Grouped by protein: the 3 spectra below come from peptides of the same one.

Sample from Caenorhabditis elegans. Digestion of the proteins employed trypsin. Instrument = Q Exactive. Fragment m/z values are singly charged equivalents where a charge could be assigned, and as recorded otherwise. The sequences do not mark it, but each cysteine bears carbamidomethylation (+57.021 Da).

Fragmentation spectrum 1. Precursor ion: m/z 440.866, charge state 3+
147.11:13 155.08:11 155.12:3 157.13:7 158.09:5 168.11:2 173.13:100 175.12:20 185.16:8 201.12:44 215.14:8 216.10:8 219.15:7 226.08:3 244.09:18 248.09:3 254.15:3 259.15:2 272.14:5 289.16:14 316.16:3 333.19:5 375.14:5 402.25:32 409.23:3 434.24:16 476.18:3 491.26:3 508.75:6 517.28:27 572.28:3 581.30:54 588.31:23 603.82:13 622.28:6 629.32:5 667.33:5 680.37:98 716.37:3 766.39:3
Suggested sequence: NEMTEQADLNR
Certainty: 99%
Fragment annotation: y1-NH3 158.09; y1 175.12; a2 216.10; b2-H2O 226.08; b2 244.09; y2-NH3 272.14; y2 289.16; b3 375.14; y3 402.25; b4 476.18; y4 517.28; y5 588.31; y6 716.37

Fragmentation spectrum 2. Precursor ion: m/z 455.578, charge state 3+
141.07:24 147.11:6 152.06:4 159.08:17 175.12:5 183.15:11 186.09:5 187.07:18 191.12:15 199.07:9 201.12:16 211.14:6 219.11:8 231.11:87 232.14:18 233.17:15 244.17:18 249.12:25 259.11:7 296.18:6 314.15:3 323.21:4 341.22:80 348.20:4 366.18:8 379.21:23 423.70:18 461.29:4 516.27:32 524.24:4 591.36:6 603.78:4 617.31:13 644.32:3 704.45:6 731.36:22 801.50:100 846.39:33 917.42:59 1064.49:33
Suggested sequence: EFESAPIHLPPK
Certainty: 99%
Fragment annotation: y1 147.11; y2 244.17; a2 249.12; b2-H2O 259.11; y5^2 296.18; y3-H2O 323.21; y3 341.22; internal PIH 348.20; internal PIHL 461.29; y5 591.36; y6 704.45; y7 801.50

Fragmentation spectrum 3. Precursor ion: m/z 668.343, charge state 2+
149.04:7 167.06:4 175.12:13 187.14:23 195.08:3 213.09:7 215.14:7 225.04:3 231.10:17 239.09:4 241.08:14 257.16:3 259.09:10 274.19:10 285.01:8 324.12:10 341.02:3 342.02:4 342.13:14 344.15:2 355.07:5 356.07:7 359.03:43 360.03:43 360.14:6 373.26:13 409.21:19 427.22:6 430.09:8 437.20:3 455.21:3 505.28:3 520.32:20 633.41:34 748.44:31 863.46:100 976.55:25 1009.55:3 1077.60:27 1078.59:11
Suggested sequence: EETIDDLFVVR
Certainty: 99%
Fragment annotation: y1 175.12; internal TI-CO 187.14; internal TI 215.14; a2 231.10; b2-H2O 241.08; y2-NH3 257.16; b2 259.09; y2 274.19; b3-H2O 342.13; internal IDD 344.15; b3 360.14; y3 373.26; b4-H2O 455.21; y4 520.32; y5 633.41; y6 748.44; y7 863.46; y8 976.55; y9 1077.60

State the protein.
Bms1-type G domain-containing protein (CELE_Y61A9LA.10, Q9N306).

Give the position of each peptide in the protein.
EETIDDLFVVR (484-494), NEMTEQADLNR (627-637), EFESAPIHLPPK (930-941).

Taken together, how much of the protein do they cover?
A total of 34 of 1055 residues (3%).